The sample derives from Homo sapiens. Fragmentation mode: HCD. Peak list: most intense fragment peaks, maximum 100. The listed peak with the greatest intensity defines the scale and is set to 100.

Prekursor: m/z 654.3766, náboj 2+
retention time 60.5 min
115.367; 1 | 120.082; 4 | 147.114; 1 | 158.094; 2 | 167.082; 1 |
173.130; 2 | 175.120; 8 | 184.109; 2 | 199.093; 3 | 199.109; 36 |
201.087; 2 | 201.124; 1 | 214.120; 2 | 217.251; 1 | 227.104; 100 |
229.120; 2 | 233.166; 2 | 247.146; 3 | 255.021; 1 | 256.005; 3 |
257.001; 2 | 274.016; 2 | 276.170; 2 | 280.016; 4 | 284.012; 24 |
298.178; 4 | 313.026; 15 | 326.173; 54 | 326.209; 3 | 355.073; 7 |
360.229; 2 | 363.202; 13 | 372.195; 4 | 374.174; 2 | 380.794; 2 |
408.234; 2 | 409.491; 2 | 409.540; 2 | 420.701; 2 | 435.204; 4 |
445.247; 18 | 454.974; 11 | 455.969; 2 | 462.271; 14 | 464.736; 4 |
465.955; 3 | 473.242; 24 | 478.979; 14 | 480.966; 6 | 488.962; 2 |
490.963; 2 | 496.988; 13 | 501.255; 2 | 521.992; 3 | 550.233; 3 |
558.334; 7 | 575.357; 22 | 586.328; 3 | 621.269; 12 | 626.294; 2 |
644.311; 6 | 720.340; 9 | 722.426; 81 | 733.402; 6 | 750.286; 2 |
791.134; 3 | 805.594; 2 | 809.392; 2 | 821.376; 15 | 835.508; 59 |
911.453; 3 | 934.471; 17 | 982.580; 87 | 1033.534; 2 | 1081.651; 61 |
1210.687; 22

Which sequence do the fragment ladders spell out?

With m/z 654.3766 and charge 2+, the precursor has a neutral mass of 1306.739 Da.

We read the y series from the C-terminus, starting from water plus a proton (19.018):
y1 175.120: +156.102 = R
y2 276.170: +101.050 = T
y3 363.202: +87.032 = S
y4 462.271: +99.069 = V
y5 575.357: +113.086 = L/I
y6 722.426: +147.069 = F
y7 835.508: +113.082 = L/I
y8 982.580: +147.072 = F
y9 1081.651: +99.071 = V
y10 1210.687: +129.036 = E
Last y ion to MH+: 97.06 = P

From the N-terminus, the b series, with one proton (1.007) as its origin:
b2 227.104: +226.097 = a gap that fits E + P (order open)
b3 326.173: +99.069 = V
b4 473.242: +147.069 = F
b5 586.328: +113.086 = L/I
b6 733.402: +147.074 = F

This spectrum was matched to PEVFIFLVSTR, which has a computed mass of 1306.729 Da. The steps do not tell L from I, so the letters chosen there are not shown by the ladders.

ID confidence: 0.99
Fragment assignments:
227.104: b2
982.580: y8
722.426: y6
1081.651: y9
835.508: y7
326.173: b3
199.109: a2
473.242: b4
575.357: y5
1210.687: y10
445.247: y4-NH3
462.271: y4
363.202: y3
175.120: y1
558.334: y5-NH3
733.402: b6
120.082: immonium F
298.178: a3
586.328: b5
247.146: internal VF
276.170: y2
360.229: internal VFI
408.234: internal FIF
229.120: internal EV
158.094: y1-NH3
201.124: internal EV-CO